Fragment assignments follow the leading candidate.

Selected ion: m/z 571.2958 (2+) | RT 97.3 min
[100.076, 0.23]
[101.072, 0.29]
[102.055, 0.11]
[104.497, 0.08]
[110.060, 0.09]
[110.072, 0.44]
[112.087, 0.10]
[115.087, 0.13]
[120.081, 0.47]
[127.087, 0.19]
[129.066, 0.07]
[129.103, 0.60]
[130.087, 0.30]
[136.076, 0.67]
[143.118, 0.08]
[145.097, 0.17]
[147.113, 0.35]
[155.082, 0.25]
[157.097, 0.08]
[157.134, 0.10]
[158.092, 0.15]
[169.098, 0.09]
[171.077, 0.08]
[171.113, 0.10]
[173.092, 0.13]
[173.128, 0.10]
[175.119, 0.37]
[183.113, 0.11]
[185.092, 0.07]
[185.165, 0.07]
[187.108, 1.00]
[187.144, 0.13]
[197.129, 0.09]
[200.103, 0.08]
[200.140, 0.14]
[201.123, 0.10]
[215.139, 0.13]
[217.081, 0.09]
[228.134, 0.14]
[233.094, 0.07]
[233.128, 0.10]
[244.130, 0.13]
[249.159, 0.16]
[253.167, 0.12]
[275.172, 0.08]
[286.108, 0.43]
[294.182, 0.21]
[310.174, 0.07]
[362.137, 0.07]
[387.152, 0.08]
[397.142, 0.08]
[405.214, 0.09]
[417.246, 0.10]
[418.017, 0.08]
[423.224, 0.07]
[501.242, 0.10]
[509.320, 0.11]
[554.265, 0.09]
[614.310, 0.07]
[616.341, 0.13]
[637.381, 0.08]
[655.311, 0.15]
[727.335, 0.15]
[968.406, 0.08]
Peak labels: y(2) +PA 187.108, y(3) +G 244.130, b(2) +QV 228.134, b(6) 614.310, y(2)-H2O 169.098, b(3)-NH3 310.174, a(1) 101.072, a(2) 200.140, immonium E 102.055
Top candidate: QVVSEAVQGGPA 60% / ISLTPEPGGDR 15% / VQVSEAVQGGPA 5%

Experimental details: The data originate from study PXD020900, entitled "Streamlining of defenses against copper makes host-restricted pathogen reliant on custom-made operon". Material from Bordetella bronchiseptica was analysed. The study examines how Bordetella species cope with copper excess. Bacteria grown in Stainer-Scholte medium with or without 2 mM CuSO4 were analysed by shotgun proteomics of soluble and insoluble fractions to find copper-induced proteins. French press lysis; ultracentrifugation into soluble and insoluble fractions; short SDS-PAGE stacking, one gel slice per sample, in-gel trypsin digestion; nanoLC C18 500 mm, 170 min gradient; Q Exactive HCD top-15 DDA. Sample conditions: material: cells; medium: Stainer-Scholte medium. Digestion enzyme: trypsin. The measurements were made on Q Exactive.